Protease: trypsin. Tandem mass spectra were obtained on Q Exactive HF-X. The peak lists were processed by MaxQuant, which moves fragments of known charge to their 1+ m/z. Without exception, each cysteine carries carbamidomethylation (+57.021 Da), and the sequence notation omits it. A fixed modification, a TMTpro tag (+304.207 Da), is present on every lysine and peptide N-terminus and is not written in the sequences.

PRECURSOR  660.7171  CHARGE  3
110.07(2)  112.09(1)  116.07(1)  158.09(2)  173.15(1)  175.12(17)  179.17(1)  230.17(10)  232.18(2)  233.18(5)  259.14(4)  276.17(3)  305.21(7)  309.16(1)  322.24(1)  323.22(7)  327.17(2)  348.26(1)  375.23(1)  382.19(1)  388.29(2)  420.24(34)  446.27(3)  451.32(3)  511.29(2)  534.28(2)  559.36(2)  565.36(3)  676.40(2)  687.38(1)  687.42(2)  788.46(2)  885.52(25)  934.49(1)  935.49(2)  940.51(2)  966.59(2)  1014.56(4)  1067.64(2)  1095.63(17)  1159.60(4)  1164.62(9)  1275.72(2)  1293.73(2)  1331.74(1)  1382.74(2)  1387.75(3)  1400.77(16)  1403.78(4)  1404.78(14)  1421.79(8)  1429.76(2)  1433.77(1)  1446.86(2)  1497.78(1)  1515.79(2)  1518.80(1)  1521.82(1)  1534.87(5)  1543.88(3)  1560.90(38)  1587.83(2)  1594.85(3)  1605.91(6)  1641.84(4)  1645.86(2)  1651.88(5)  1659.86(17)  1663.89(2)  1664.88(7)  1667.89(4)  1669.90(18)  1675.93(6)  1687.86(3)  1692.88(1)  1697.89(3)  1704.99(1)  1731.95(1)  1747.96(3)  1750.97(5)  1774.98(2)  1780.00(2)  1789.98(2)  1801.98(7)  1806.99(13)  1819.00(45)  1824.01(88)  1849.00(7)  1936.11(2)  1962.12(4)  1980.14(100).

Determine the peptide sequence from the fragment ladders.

For the precursor at m/z 660.7171 in charge state 3+, the neutral mass is 1979.129 Da.

Start at 19.018 (water plus a proton) and follow the y series from the C-terminus:
y1 175.12: +156.10 = R
y2 276.17: +101.05 = T
y3 375.23: +99.06 = V
y4 446.27: +71.04 = A
y5 559.36: +113.09 = L/I
y6 687.42: +128.06 = Q
y7 788.46: +101.04 = T
y8 885.52: +97.06 = P
y9 1014.56: +129.04 = E
y10 1446.86: +432.30 = K(+304.21)
y11 1560.90: +114.04 = N
MH+ minus the last y ion: 419.24 = possibly D, after taking off the terminal +304.21

b series from the N-terminal end, starting value H+ (1.007):
b1 420.24: +419.23 = possibly D, after taking off the terminal +304.21
b2 534.28: +114.04 = N
b3 966.59: +432.31 = K(+304.21)
b4 1095.63: +129.04 = E
b6 1293.73: +198.10 = a gap that fits P + T (order open)
b7 1421.79: +128.06 = Q
b8 1534.87: +113.08 = L/I
b9 1605.91: +71.04 = A
b10 1704.99: +99.08 = V
Mass difference, last b ion to MH+ minus H2O: 257.14 = a gap that fits A + W, or R + T (order open)

Putting the steps together: (419.23 Da)NKEPTQLAVTR. This is not a full sequence. Each L may be isoleucine.

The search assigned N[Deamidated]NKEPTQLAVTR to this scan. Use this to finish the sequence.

419.23 Da is [TMTpro]-N[Deamidated], whose residues add up to 419.234.
The peptide's calculated mass is 1979.130 Da.

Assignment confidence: 0.98
Fragment assignments: 1980.14 (precursor); 1560.90 (y11); 420.24 (b1); 885.52 (y8); 175.12 (y1); 1095.63 (b4); 1421.79 (b7); 305.21 (intact tag); 1605.91 (b9); 1534.87 (b8); 1014.56 (y9); 259.14 (y2-NH3); 1403.78 (b7-H2O); 1543.88 (y11-NH3); 446.27 (y4); 276.17 (y2); 158.09 (y1-NH3); 1067.64 (a4); 1446.86 (y10); 559.36 (y5); 1293.73 (b6); 966.59 (b3); 327.17 (int PTQ); 788.46 (y7); 687.42 (y6); 676.40 (int NKE); 511.29 (int PTQLA); 1275.72 (b6-H2O); 534.28 (b2); 112.09 (imm. R-NH3); 375.23 (y3); 309.16 (int PTQ-H2O); 1704.99 (b10)